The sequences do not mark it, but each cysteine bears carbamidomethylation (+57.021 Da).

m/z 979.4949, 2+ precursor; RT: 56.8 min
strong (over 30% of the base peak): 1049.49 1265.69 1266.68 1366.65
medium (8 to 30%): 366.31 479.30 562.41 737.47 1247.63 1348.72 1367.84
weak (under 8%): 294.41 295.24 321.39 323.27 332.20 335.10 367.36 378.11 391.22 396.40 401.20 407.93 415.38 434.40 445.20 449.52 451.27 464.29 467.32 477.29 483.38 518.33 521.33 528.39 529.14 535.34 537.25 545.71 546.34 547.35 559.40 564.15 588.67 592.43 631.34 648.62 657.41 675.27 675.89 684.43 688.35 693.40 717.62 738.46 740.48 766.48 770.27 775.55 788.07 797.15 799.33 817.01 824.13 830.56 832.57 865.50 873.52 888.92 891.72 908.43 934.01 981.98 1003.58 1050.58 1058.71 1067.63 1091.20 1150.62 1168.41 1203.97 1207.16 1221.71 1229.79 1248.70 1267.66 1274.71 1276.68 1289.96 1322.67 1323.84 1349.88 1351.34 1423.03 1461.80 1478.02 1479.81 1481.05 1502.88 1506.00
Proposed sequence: FFALLTPTW(+15.99)KAETTCR
Assignment confidence: 90%
Lower-ranked matches: none
Chemical formula: C90H136N22O25S | Precursor mass error: -0.8 ppm | Bonds covered: 9 of 15 | Order not fixed by the main ion series: P7-T8, A11-E12, T13-R16
Ion assignments: 295.24 -> b2+, 366.31 -> b3+, 451.27 -> a4+, 479.30 -> b4+, 537.25 -> y4+, 592.43 -> b5+, 693.40 -> b6+, 737.47 -> y6+, 738.46 -> y6+ isotope, 740.48 -> y12++, 865.50 -> y7+, 873.52 -> b8-H2O+, 891.72 -> b8+, 1067.63 -> y8+, 1150.62 -> y9-H2O+, 1221.71 -> b10+, 1247.63 -> y10-H2O+, 1265.69 -> y10+, 1266.68 -> y10+ isotope, 1274.71 -> b11-H2O+, 1348.72 -> y11-H2O+, 1349.88 -> y11-H2O+ isotope, 1366.65 -> y11+, 1367.84 -> y11+ isotope, 1461.80 -> y12-H2O+, 1479.81 -> y12+

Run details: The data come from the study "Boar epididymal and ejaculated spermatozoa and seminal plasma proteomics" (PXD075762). Origin (species): Sus scrofa domesticus. Sample details: strain: Pietrain; material: ejaculated spermatozoa; health: mature fertile; fraction: gel band 18; extract: SDS extraction, SDS-PAGE in-gel tryptic digest. Digestion: trypsin. Fragmentation by CID; spectra measured on LTQ Orbitrap Velos. Expect fragment mass errors of up to 0.5 m/z.